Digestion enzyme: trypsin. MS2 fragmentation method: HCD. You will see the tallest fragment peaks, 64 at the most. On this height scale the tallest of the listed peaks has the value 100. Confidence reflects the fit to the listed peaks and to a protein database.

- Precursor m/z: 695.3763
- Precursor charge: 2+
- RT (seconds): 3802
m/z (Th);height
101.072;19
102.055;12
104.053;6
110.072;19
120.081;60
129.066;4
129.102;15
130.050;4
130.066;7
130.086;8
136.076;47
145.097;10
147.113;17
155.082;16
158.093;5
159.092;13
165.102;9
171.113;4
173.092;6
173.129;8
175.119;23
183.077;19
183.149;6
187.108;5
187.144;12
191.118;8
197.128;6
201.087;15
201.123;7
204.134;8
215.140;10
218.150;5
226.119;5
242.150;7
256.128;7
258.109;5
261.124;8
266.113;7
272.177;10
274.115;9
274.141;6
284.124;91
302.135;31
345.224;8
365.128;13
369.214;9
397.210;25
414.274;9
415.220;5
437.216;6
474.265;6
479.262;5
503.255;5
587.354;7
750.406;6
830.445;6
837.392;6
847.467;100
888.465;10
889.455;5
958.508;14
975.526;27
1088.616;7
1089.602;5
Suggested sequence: [Acetyl]-SATLQPYLEAVR 0.99
Modified residues: acetylation on the N-terminus; Monoisotopic mass: 1388.7300 Da; Matched intensity: 62%; Bond coverage: 10 of 11; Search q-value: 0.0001; Precursor neutral mass: 1388.738 Da; Order not shown by the fragments: A10-V11
Peak assignments:
y1 +R 175.119
y3 +AV 345.224
y4 +E 474.265
y5 +L 587.354
y6 +Y 750.406
y7 +P 847.467
y8 +Q 975.526
y9 +L 1088.616
b1 +[Acetyl]-S 130.050
b2 +A 201.087
b3 +T 302.135
b4 +L 415.220
y1-NH3 158.093
y7-NH3 830.445
y8-NH3 958.508
y8-H2O^2 479.262
b2-H2O 183.077
b3-H2O 284.124
b4-H2O 397.210
a1 102.055
a2 173.092
a3 274.141
int. AV 171.113
int. TL-CO 187.144
int. TL-H2O 197.128
int. TL 215.140
int. QP 226.119
int. LQ 242.150
int. PY 261.124
immonium Q 101.072
immonium Y 136.076